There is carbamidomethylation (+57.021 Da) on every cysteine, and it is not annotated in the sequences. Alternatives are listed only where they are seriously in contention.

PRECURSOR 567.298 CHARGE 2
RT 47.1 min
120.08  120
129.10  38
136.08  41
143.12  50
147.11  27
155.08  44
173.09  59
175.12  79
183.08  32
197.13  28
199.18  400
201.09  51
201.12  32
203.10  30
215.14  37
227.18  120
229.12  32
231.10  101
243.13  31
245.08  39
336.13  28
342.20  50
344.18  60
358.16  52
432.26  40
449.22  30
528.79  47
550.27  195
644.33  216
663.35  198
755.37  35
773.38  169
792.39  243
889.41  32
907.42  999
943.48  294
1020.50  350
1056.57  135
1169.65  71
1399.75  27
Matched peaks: none made
Matches: no reliable match
Measured neutral mass: 1132.581 Da

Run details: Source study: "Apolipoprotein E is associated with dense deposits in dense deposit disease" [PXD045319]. Species: Homo sapiens. Sample conditions: material: laser-microdissected glomeruli (FFPE kidney biopsy). Protease: trypsin.